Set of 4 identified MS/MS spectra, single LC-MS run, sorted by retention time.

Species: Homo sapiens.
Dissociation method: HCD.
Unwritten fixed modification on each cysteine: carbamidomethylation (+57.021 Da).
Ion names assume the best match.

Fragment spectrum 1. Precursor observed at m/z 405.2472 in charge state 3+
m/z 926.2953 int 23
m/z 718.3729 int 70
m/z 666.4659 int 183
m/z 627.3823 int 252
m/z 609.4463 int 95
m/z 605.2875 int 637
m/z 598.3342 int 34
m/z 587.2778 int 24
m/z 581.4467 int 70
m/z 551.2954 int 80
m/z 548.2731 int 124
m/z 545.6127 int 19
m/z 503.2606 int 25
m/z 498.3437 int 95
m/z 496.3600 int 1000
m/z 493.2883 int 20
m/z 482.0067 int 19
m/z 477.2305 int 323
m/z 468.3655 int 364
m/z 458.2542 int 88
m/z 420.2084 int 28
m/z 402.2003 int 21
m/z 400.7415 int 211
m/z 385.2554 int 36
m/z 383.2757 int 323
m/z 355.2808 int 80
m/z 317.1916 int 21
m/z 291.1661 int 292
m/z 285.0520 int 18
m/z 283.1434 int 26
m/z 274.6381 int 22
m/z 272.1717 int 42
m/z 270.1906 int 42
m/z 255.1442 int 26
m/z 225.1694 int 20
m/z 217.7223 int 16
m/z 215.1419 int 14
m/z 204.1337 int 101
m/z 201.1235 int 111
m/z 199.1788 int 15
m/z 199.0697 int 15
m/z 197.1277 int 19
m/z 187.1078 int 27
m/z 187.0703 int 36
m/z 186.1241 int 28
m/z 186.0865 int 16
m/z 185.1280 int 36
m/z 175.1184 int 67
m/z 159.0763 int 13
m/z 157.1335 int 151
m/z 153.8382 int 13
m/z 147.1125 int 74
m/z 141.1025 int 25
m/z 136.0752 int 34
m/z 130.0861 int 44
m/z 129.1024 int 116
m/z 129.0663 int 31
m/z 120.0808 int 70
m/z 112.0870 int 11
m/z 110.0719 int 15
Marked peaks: 147.1125 (y_1+); 204.1337 (y_2+); 291.1661 (y_3+); 420.2084 (y_4+); 477.2305 (y_5+); 274.6381 (y_6++); 605.2875 (y_7+); 718.3729 (y_8+); 270.1906 (b_2+); 383.2757 (b_3+); 496.3600 (b_4+); 609.4463 (b_5+); 666.4659 (b_6+); 129.1024 (y_1-H2O+); 130.0861 (y_1-NH3+); 186.1241 (y_2-H2O+); 187.1078 (y_2-NH3+); 402.2003 (y_4-H2O+); 587.2778 (y_7-H2O+); 355.2808 (a_3+); 468.3655 (a_4+); 581.4467 (a_5+); 129.0663 (int GA); 159.0763 (int GE-CO); 186.0865 (int GAG); 187.0703 (int GE); 112.0870 (imm(R-NH3))
Candidate: RLLLLGAGESGK - 99%

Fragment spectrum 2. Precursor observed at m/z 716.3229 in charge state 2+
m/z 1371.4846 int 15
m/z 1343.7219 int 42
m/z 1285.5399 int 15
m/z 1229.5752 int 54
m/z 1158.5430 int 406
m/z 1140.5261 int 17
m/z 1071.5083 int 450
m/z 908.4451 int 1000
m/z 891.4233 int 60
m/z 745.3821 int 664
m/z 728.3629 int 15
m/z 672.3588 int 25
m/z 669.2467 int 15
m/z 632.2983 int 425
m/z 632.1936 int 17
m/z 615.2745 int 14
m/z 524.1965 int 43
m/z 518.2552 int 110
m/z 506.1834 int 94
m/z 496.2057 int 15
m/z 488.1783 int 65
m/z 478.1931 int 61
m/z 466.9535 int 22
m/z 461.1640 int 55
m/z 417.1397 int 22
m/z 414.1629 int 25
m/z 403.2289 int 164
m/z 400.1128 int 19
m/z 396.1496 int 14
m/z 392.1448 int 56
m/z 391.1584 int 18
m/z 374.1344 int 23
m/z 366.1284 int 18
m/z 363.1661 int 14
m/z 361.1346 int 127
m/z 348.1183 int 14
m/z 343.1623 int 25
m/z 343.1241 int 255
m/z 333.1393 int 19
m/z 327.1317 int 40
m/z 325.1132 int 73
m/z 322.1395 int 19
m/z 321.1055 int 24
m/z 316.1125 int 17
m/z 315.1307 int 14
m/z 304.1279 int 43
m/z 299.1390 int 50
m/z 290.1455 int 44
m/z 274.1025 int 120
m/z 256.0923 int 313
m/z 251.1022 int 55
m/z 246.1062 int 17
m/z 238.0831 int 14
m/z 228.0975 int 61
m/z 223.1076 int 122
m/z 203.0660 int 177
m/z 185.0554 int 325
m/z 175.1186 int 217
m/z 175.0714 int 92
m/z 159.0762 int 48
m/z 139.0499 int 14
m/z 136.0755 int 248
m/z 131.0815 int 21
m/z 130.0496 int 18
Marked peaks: 175.1186 (y_1+); 290.1455 (y_2+); 403.2289 (y_3+); 518.2552 (y_4+); 632.2983 (y_5+); 745.3821 (y_6+); 908.4451 (y_7+); 1071.5083 (y_8+); 1158.5430 (y_9+); 1229.5752 (y_10+); 203.0660 (b_2+); 274.1025 (b_3+); 361.1346 (b_4+); 524.1965 (b_5+); 615.2745 (y_5-NH3+); 728.3629 (y_6-NH3+); 891.4233 (y_7-NH3+); 1140.5261 (y_9-H2O+); 185.0554 (b_2-H2O+); 256.0923 (b_3-H2O+); 343.1241 (b_4-H2O+); 506.1834 (b_5-H2O+); 669.2467 (b_6-H2O+); 175.0714 (a_2+); 246.1062 (a_3+); 333.1393 (a_4+); 496.2057 (a_5+); 131.0815 (int SA-CO); 159.0762 (int SA); 223.1076 (int SY-CO); 251.1022 (int SY); 299.1390 (int YY-CO); 304.1279 (int ASY-H2O); 322.1395 (int ASY); 327.1317 (int YY); 343.1623 (int LND); 414.1629 (int SYY); 136.0755 (imm(Y))
Candidate: DSASYYLNDLDR - 99%
Protein match: Guanine nucleotide-binding protein G(i) subunit alpha-3 (GNAI3, P08754) | Taxon: Homo sapiens

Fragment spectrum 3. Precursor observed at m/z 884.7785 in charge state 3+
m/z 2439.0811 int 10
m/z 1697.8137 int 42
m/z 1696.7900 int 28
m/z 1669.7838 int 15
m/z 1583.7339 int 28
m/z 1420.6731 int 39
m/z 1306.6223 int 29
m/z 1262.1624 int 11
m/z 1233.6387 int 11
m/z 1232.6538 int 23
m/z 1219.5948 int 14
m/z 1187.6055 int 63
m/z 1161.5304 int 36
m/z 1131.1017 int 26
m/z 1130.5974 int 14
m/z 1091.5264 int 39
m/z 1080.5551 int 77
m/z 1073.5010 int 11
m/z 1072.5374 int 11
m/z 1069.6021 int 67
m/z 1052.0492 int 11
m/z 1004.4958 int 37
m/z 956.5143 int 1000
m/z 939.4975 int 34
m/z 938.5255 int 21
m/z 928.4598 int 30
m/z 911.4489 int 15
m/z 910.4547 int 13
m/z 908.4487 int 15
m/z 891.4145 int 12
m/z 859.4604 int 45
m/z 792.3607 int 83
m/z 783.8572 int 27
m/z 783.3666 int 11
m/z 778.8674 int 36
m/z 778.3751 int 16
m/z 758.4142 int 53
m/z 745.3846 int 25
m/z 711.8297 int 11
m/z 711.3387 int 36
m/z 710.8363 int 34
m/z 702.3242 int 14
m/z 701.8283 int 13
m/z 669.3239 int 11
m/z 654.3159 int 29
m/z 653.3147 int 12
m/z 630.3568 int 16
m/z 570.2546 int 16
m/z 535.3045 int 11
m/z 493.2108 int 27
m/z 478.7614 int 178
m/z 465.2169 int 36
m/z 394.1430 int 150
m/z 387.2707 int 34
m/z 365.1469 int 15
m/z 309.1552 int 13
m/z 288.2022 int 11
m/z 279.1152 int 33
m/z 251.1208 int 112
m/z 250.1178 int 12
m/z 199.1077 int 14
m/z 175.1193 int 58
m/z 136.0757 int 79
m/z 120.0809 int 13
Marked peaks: 175.1193 (y_1+); 288.2022 (y_2+); 387.2707 (y_3+); 630.3568 (y_5+); 758.4142 (y_6+); 859.4604 (y_7+); 956.5143 (y_8+); 478.7614 (y_8++); 1069.6021 (y_9+); 535.3045 (y_9++); 1232.6538 (y_10+); 891.4145 (b_7+); 1004.4958 (b_8+); 1091.5264 (b_9+); 1219.5948 (b_10+); 1306.6223 (b_11+); 1420.6731 (b_12+); 710.8363 (b_12++); 1583.7339 (b_13+); 792.3607 (b_13++); 1696.7900 (b_14+); 939.4975 (y_8-NH3+); 701.8283 (b_12-H2O++); 702.3242 (b_12-NH3++); 783.3666 (b_13-H2O++); 783.8572 (b_13-NH3++); 199.1077 (int PT); 365.1469 (int SNY); 570.2546 (int PTQQD); 669.3239 (int PTQQDV); 136.0757 (imm(Y)); 711.3387 (b_12++ iso1)
Candidate: YLN[Deamidated]DLDRISQSNYIPTQQDVLR - 98%
Protein match: Guanine nucleotide-binding protein G(i) subunit alpha-3 (GNAI3, P08754) | Taxon: Homo sapiens

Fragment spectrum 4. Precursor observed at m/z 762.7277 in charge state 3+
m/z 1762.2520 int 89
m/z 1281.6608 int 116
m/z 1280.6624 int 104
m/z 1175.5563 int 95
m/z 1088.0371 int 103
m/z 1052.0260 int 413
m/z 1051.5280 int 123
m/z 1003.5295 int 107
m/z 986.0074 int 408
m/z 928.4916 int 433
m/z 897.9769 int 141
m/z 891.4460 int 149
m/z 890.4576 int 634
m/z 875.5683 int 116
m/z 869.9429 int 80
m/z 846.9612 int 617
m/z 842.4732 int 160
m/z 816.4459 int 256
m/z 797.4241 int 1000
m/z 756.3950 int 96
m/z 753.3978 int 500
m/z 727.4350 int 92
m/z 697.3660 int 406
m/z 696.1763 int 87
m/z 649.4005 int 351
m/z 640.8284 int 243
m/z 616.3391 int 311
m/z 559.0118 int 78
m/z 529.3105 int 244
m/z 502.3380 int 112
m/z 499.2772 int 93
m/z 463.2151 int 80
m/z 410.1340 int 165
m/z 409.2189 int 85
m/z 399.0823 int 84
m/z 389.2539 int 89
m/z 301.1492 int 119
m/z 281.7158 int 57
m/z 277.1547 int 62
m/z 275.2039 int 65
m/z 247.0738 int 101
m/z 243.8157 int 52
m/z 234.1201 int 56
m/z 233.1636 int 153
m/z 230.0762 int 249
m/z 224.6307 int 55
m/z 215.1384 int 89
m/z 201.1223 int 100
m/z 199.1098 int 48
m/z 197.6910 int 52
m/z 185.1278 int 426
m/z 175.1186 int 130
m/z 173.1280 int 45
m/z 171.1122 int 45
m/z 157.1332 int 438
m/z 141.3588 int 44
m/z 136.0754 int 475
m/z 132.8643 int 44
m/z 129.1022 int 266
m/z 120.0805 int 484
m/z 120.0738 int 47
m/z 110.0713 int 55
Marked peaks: 175.1186 (y_1+); 529.3105 (y_5+); 616.3391 (y_6+); 753.3978 (y_7+); 890.4576 (y_8+); 1003.5295 (y_9+); 1280.6624 (y_11+); 640.8284 (y_11++); 697.3660 (y_12++); 797.4241 (y_14++); 846.9612 (y_15++); 928.4916 (y_16++); 986.0074 (y_17++); 1051.5280 (y_18++); 185.1278 (b_2+); 157.1332 (a_2+); 173.1280 (int SI-CO); 201.1223 (int SI); 247.0738 (int MD); 277.1547 (int YL); 410.1340 (int MDY); 110.0713 (imm(H)); 136.0754 (imm(Y)); 1281.6608 (y_11+ iso1)
Candidate: LAMDYVSIINYLHHSPVGTR - 99%
Protein match: Protein O-mannose kinase (POMK, Q9H5K3) | Taxon: Homo sapiens